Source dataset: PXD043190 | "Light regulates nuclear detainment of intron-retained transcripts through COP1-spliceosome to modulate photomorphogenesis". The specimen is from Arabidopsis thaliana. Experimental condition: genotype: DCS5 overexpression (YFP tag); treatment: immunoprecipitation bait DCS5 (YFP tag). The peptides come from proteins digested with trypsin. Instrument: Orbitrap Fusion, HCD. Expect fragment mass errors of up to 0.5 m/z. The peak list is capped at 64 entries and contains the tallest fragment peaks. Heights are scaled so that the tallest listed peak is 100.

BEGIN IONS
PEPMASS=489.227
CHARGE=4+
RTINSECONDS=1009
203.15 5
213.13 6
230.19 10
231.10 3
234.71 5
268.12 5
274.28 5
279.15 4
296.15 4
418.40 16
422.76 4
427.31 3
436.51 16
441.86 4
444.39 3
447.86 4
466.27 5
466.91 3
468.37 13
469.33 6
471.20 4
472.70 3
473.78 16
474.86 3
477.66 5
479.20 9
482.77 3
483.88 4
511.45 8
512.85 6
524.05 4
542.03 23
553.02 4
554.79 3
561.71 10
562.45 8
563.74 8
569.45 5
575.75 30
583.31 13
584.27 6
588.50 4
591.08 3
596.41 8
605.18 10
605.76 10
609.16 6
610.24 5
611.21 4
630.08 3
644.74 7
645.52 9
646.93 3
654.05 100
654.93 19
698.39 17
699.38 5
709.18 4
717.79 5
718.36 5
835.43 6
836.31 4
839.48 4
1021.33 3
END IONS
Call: ETTSTKPSTGEHDDGHVR
Match confidence: 0.99
Chemical formula: C78H124N26O33
Monoisotopic mass: 1952.8824 Da
Share of listed intensity explained: 57%
Bonds covered: 12 of 17
Precursor neutral mass: 1952.879 Da
Cleavage: one end was not made by the enzyme
Order taken from the database: E1-T2, S4-T5, G10-E11, G15-H16, V17-R18
What each peak is: 274.28 (y2), 468.37 (y4), 583.31 (y5), 698.39 (y6), 835.43 (y7), 418.40 (y7++), 511.45 (y9++), 561.71 (y10++), 605.76 (y11++), 654.05 (y12++), 436.51 (y12+++), 479.20 (y13+++), 542.03 (y15+++), 575.75 (y16+++), 596.41 (y11-H2O++), 213.13 (b2-H2O), 203.15 (a2), 584.27 (y5 13C), 699.38 (y6 13C), 836.31 (y7 13C)